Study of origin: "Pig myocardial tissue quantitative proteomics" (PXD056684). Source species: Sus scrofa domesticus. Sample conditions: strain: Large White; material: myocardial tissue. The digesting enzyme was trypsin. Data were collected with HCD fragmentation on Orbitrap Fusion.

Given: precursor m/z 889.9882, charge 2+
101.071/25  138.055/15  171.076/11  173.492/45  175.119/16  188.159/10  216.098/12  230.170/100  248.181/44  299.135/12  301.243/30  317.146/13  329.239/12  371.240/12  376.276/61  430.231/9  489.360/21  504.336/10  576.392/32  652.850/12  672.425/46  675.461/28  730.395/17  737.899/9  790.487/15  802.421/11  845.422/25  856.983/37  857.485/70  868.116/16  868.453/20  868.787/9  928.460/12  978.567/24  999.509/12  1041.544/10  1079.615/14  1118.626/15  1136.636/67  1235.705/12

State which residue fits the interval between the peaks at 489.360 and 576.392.
They sit 87.032 apart, and that matches serine (S) (residue mass 87.032).

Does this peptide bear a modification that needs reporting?
Modified: yes (a TMT 6/10/11-plex tag on K15).

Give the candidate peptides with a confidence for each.
TSQLNVGTSTDVSLK[TMT6plex] (prob. 99%)

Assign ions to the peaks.
101.07 imm. Q
171.08 b2-H2O
230.17 whole tag
299.14 b3-H2O
317.15 b3
376.28 y1
430.23 b4
489.36 y2
576.39 y3
675.46 y4
790.49 y5
978.57 y7
1079.62 y8
1118.63 y9-H2O
1136.64 y9
1235.71 y10

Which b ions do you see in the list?
b3 and b4.

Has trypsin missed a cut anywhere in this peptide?
None.